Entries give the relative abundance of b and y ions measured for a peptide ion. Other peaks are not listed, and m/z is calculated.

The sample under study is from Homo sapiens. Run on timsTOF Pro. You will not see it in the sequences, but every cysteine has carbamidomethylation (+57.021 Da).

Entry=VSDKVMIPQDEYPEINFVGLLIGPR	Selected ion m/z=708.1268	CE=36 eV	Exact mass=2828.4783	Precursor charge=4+
272.172=59 [y(2)]
302.135=39 [b(3)]
329.193=52 [y(3)]
430.230=32 [b(4)]
529.298=16 [b(5)]
660.339=16 [b(6)]
668.445=22 [y(6)]
725.467=100 [y(7)]
773.423=98 [b(7)]
824.535=39 [y(8)]
971.604=42 [y(9)]
1138.069=31 [b(20)^2+]
1242.604=13 [b(11)]
1424.826=19 [y(13)]

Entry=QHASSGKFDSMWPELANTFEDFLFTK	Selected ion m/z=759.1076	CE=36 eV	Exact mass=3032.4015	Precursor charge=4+
248.160=48 [y(2)]
395.229=46 [y(3)]
424.194=78 [b(4)]
508.313=58 [y(4)]
523.763=17 [y(8)^2+]
568.247=100 [b(6)]
588.759=62 [b(11)^2+]
655.381=59 [y(5)]
681.798=74 [b(12)^2+]
730.325=30 [b(13)^2+]
770.408=45 [y(6)]
794.846=35 [b(14)^2+]
843.411=65 [b(8)]
851.388=39 [b(15)^2+]
886.907=70 [b(16)^2+]
899.451=30 [y(7)]
1046.519=16 [y(8)]
1147.567=39 [y(9)]
1261.610=18 [y(10)]
1332.647=28 [y(11)]

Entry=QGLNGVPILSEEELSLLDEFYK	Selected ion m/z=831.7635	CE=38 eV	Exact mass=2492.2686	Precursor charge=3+
310.176=56 [y(2)]
457.245=62 [y(3)]
569.304=100 [b(6)]
586.287=26 [y(4)]
666.357=25 [b(7)]
701.314=51 [y(5)]
779.441=15 [b(8)]
814.398=94 [y(6)]
892.525=11 [b(9)]
927.482=98 [y(7)]
962.993=52 [y(16)^2+]
979.557=27 [b(10)]
1014.514=34 [y(8)]
1127.598=22 [y(9)]
1256.641=20 [y(10)]
1385.683=25 [y(11)]
1479.769=28 [b(14)]

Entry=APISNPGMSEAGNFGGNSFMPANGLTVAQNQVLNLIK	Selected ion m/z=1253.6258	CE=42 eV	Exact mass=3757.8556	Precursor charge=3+
373.281=60 [y(3)]
483.256=100 [b(5)]
600.408=64 [y(5)]
727.440=90 [y(13)^2+]
768.371=45 [b(8)]
812.973=82 [y(15)^2+]
897.018=98 [y(17)^2+]
962.538=57 [y(18)^2+]
1069.636=98 [y(9)]
1140.674=76 [y(10)]
1193.631=58 [y(23)^2+]

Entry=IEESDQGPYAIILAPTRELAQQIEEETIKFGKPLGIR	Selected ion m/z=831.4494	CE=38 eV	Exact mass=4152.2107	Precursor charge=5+
555.361=58 [y(5)]
702.294=26 [b(6)]
887.546=100 [y(8)]
993.555=76 [y(17)^2+]
1015.641=54 [y(9)]
1019.432=58 [b(9)]
1090.469=77 [b(10)]
1333.687=75 [b(24)^2+]

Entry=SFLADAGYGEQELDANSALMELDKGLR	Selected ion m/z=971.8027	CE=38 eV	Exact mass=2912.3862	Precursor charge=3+
235.108=52 [b(2)]
348.192=44 [b(3)]
419.229=74 [b(4)]
534.256=14 [b(5)]
605.293=61 [b(6)]
662.314=74 [b(7)]
825.378=57 [b(8)]
882.399=12 [b(9)]
887.954=81 [y(16)^2+]
951.983=64 [y(17)^2+]
961.514=37 [y(8)]
1016.504=95 [y(18)^2+]
1045.015=64 [y(19)^2+]
1126.547=46 [y(20)^2+]
1139.500=14 [b(11)]
1155.057=26 [y(21)^2+]
1190.576=46 [y(22)^2+]
1248.090=46 [y(23)^2+]
1283.608=54 [y(24)^2+]
1285.092=100 [b(24)^2+]

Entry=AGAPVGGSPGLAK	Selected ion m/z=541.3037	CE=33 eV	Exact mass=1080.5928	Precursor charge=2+
388.255=66 [y(4)]
485.308=74 [y(5)]
572.340=44 [y(6)]
629.362=45 [y(7)]
686.383=89 [y(8)]
785.452=52 [y(9)]
882.504=100 [y(10)]
953.541=7 [y(11)]

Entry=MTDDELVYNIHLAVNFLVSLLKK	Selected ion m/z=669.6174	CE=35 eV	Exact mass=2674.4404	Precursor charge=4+
348.122=31 [b(3)]
388.292=57 [y(3)]
400.784=41 [y(7)^2+]
463.149=43 [b(4)]
474.318=56 [y(8)^2+]
531.340=60 [y(9)^2+]
588.408=44 [y(5)]
592.192=43 [b(5)]
666.300=53 [b(11)^2+]
687.476=51 [y(6)]
705.276=17 [b(6)]
722.842=41 [b(12)^2+]
741.464=38 [y(13)^2+]
758.361=45 [b(13)^2+]
800.560=60 [y(7)]
804.344=48 [b(7)]
807.895=32 [b(14)^2+]
855.027=52 [y(15)^2+]
864.917=38 [b(15)^2+]
936.559=57 [y(16)^2+]
967.408=39 [b(8)]
986.093=100 [y(17)^2+]
1042.635=36 [y(18)^2+]
1061.672=24 [y(9)]
1160.740=28 [y(10)]
1231.777=38 [y(11)]
1331.594=41 [b(11)]
1344.861=27 [y(12)]

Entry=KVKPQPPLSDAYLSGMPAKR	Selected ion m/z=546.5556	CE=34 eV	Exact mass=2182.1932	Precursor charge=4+
471.304=61 [y(4)]
488.303=76 [b(9)^2+]
545.816=95 [b(10)^2+]
581.335=77 [b(11)^2+]
581.377=88 [b(5)]
602.344=41 [y(5)]
659.366=97 [y(6)]
678.430=70 [b(6)]
746.398=98 [y(7)]
859.482=100 [y(8)]
888.567=88 [b(8)]
1161.663=62 [b(11)]

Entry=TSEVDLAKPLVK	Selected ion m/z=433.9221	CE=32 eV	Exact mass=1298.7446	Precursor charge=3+
359.265=45 [y(3)]
456.318=100 [y(4)]
584.413=97 [y(5)]
655.450=68 [y(6)]
768.534=40 [y(7)]

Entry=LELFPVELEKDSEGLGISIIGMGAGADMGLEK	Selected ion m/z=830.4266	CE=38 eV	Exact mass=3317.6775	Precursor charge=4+
243.134=44 [b(2)]
356.218=100 [b(3)]
446.216=55 [y(9)^2+]
446.261=49 [y(4)]
503.286=54 [b(4)]
577.301=21 [y(5)]
625.299=41 [y(13)^2+]
692.328=19 [y(6)]
699.408=14 [b(6)]
763.365=47 [y(7)]
793.901=56 [b(14)^2+]
820.387=45 [y(8)]
828.450=38 [b(7)]
878.954=47 [b(16)^2+]
891.424=45 [y(9)]
941.534=37 [b(8)]
948.445=53 [y(10)]
979.012=65 [b(18)^2+]
1079.486=24 [y(11)]
1136.507=22 [y(12)]
1249.592=29 [y(13)]

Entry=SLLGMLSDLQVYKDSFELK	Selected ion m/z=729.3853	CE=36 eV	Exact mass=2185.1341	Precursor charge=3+
260.197=25 [y(2)]
314.207=20 [b(3)]
371.229=18 [b(4)]
389.239=49 [y(3)]
502.269=28 [b(5)]
536.308=46 [y(4)]
623.340=42 [y(5)]
685.372=17 [y(11)^2+]
738.367=57 [y(6)]
742.885=32 [y(12)^2+]
786.401=77 [y(13)^2+]
842.943=39 [y(14)^2+]
899.458=29 [b(16)^2+]
908.464=26 [y(15)^2+]
936.974=63 [y(16)^2+]
993.516=100 [y(17)^2+]
1029.525=22 [y(8)]
1128.594=31 [y(9)]
1256.652=11 [y(10)]